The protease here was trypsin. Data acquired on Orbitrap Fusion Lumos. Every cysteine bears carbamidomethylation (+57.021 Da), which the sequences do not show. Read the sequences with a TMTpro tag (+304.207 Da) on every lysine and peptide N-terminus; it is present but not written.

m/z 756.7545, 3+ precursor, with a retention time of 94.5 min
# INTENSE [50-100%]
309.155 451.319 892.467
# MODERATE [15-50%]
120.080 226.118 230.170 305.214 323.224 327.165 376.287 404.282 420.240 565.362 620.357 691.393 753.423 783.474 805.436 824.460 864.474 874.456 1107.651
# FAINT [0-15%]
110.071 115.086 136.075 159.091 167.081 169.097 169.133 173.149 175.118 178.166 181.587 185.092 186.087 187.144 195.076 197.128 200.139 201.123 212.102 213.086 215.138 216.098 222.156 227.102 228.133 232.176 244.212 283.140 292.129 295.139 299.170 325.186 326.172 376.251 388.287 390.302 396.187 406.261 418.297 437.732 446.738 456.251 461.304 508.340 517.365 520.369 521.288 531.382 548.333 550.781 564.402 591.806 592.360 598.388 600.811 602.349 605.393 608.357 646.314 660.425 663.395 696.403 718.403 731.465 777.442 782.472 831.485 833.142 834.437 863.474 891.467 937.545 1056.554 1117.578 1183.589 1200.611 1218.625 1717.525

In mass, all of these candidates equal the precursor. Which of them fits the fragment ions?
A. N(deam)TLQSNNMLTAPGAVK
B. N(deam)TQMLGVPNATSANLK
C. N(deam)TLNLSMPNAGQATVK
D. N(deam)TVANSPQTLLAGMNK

Option D: N(deam)TVANSPQTLLAGMNK. Matches (b and y ions) = 3 for A, 5 for B, 3 for C and 14 for D.

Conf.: high
Peak identities: tag ion 305.21, int PQT-H2O 309.16, int PQT 327.17, b1 420.24, y1 451.32, b2 521.29, y2-NH3 548.33, y2 565.36, a3 592.36, b3-H2O 602.35, b3 620.36, a4 663.40, b4 691.39, y3 696.40, y4 753.42, a5 777.44, b5 805.44, y5 824.46, a6 864.47, b6-H2O 874.46, b6 892.47, y6 937.55, b8 1117.58, b9-H2O 1200.61, b9 1218.63